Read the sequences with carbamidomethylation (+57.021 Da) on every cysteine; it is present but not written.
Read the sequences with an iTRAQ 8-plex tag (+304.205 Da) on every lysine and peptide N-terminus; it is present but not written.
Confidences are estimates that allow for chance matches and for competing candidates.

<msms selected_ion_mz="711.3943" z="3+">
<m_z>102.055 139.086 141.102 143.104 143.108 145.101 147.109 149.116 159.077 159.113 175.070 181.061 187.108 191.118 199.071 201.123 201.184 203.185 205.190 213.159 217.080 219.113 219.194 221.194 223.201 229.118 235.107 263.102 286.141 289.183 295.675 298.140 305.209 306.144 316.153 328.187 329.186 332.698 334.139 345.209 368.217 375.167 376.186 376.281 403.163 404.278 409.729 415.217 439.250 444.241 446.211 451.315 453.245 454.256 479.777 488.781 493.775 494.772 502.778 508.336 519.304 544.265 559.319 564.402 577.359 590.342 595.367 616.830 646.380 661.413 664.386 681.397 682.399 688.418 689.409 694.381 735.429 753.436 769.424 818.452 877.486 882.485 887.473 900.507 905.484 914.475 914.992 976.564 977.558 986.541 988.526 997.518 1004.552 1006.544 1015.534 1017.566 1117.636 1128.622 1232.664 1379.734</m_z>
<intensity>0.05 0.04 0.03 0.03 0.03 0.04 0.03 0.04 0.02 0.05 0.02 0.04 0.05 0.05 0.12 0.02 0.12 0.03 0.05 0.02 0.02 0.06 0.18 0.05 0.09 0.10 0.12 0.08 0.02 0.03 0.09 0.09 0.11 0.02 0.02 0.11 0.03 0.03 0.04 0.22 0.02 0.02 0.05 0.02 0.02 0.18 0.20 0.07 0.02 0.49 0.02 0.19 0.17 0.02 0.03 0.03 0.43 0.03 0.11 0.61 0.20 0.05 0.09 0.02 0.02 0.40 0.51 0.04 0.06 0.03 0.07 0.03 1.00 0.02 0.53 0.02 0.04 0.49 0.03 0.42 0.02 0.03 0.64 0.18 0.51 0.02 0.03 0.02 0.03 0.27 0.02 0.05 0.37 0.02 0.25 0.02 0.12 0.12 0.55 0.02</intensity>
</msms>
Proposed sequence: VDAVESVLDFASSGK, 99%
PTMs: only the fixed ones; Molecular formula: C80[13C]14H154N22[15N]2O31; Theoretical neutral mass: 2131.1622 Da; Precursor error: -0.5 ppm; Bonds covered: 14 of 14; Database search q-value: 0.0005; Species: Phaeodactylum tricornutum; Precursor neutral mass: 2131.161 Da; Residues the ladder does not order: none
Peak identities:
y4	682.399
b6-H2O	887.473
y2	508.336
b9	1232.664
b4	689.409
b6	905.484
y3	595.367
y5	753.436
b5	818.452
b3	590.342
b7	1004.552
b7-H2O	986.541
y7	1015.534
b2	519.304
y1	451.315
y6	900.507
b1	404.278
y8	1128.622
internal DF-CO	235.107
b8	1117.636
internal ES-H2O	199.071
internal VLD	328.187
intact tag	305.209
internal VE	229.118
internal DF	263.102
internal VESV	415.217
y4-H2O	664.386
internal FA	219.113
y7-H2O	997.518
internal LDF	376.186
internal SV	187.108
E immonium	102.055
internal FA-CO	191.118
internal SV-CO	159.113
y5-H2O	735.429
internal DFA	334.139
y4-H2O^2	332.698
y3-H2O^2	289.183
a4	661.413
y6-H2O	882.485
internal VE-CO	201.123
a6	877.486
y5-H2O^2	368.217
b10	1379.734
internal ES	217.080
internal VL	213.159
internal FAS	306.144
a1	376.281
internal SS	175.070
internal AS	159.077
y3-H2O	577.359
internal DAV	286.141

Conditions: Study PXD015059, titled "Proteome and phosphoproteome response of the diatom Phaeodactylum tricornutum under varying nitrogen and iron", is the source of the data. Species of origin: Phaeodactylum tricornutum. Sample details: material: cells. Protease for the digest: trypsin. Instrument | LTQ Orbitrap Velos.